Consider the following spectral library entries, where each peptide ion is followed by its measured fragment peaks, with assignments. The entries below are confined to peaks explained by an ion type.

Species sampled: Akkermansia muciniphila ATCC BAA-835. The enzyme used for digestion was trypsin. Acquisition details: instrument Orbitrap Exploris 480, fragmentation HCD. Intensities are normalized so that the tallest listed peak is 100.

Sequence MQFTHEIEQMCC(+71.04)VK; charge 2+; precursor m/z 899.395
[
104.053 | 45.9 "imm M",
110.071 | 19.2 "imm H",
129.102 | 45.8 "y1-18",
130.086 | 17.9 "y1-17",
147.113 | 39.8 "y1",
243.081 | 14.8 "b2-17",
246.181 | 22.4 "y2",
260.106 | 100.0 "b2",
407.175 | 32.2 "b3",
420.228 | 34.4 "y3",
508.225 | 14.8 "b4",
523.236 | 38.6 "y4",
572.758 | 31.9 "b9(2+)",
617.285 | 20.9 "a5",
645.281 | 28.4 "b5",
645.786 | 64.9 "y10(2+)",
654.276 | 28.1 "y5",
696.309 | 33.8 "y11(2+)",
769.844 | 55.1 "y12(2+)",
774.324 | 61.1 "b6",
782.335 | 31.5 "y6",
825.362 | 24.5 "y13-17(2+)",
833.874 | 17.8 "y13(2+)",
887.409 | 41.6 "b7",
890.387 | 41.1 "precursor-18(2+)",
911.379 | 64.9 "y7",
1016.451 | 38.7 "b8",
1024.463 | 76.4 "y8",
1144.506 | 47.1 "b9",
1153.506 | 87.9 "y9",
1275.546 | 19.1 "b10",
1290.563 | 74.3 "y10",
1378.563 | 29.3 "b11",
1391.615 | 43.3 "y11",
1538.681 | 33.7 "y12"
]
Confidence in the match: 90%

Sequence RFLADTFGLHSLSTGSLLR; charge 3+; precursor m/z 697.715
[
110.071 | 77.5 "imm H",
120.081 | 16.3 "imm F",
175.119 | 16.8 "y1",
225.098 | 8.5 "internal HS",
526.796 | 18.2 "y10-18(2+)",
535.801 | 45.6 "y10(2+)",
545.342 | 9.2 "y5",
579.807 | 42.1 "b10(2+)",
603.326 | 26.5 "b5",
614.318 | 23.8 "b11-18(2+)",
620.859 | 5.5 "y12(2+)",
623.324 | 38.5 "b11(2+)",
646.389 | 17.2 "y6",
670.860 | 13.2 "b12-18(2+)",
679.867 | 8.8 "b12(2+)",
686.366 | 6.1 "b6-18",
691.713 | 60.4 "precursor-18(3+)",
704.372 | 14.2 "b6",
714.378 | 6.3 "b13-18(2+)",
723.386 | 6.0 "b13(2+)",
733.421 | 58.1 "y7",
744.915 | 11.9 "y14(2+)",
836.927 | 7.2 "b16-18(2+)",
846.507 | 46.5 "y8",
851.433 | 7.6 "b7",
880.471 | 6.8 "a8",
908.463 | 44.0 "b8",
933.537 | 100.0 "y9",
993.550 | 33.4 "a9",
1021.547 | 83.4 "b9",
1070.595 | 21.1 "y10"
]
Confidence in the match: 99%

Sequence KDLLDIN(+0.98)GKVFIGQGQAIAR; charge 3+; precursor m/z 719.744
[
120.081 | 16.9 "imm F",
175.119 | 20.9 "y1",
185.128 | 13.4 "internal AI",
244.129 | 16.4 "b2",
357.215 | 14.0 "b3",
470.298 | 12.1 "b4",
549.317 | 12.1 "b10(2+)",
585.325 | 19.5 "b5",
615.357 | 30.3 "y6",
698.405 | 19.7 "b6",
730.405 | 11.1 "y14(2+)",
730.907 | 17.9 "y14(2+) isotope",
743.417 | 16.9 "y7",
800.438 | 100.0 "y8",
813.429 | 12.1 "b7",
913.526 | 35.3 "y9",
1060.593 | 37.5 "y10",
1159.663 | 13.2 "y11",
1160.664 | 13.5 "y11 isotope"
]
Confidence in the match: 95%